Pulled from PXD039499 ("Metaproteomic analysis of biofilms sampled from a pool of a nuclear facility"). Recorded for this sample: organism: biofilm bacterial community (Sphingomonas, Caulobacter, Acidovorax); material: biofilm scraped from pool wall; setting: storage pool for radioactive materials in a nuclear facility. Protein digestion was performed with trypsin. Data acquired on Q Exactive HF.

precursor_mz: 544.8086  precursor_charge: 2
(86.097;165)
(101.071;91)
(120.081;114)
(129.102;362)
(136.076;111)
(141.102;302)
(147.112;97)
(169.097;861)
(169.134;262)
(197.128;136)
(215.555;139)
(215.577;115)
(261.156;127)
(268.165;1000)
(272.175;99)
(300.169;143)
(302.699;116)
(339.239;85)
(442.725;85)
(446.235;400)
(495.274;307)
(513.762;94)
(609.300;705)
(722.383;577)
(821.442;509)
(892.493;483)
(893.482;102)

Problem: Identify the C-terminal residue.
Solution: K (lysine).

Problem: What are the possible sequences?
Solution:
#1 VPAVIYGQNK (0.99)

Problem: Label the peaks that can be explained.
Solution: 147.112 is y1 | 261.156 is y2 | 446.235 is y4 | 609.300 is y5 | 722.383 is y6 | 821.442 is y7 | 892.493 is y8 | 495.274 is y9++ | 197.128 is b2 | 268.165 is b3 | 129.102 is y1-H2O | 169.134 is a2 | 141.102 is int PA-CO | 169.097 is int PA | 86.097 is imm L/I | 101.071 is imm Q | 136.076 is imm Y

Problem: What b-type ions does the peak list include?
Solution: b2 and b3.

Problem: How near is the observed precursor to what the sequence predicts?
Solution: The theoretical value, m/z 544.8086, yields a relative error of 0.0 ppm.

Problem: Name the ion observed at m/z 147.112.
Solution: m/z 147.112 is due to y1, that is, the last residue (K), charge 1+.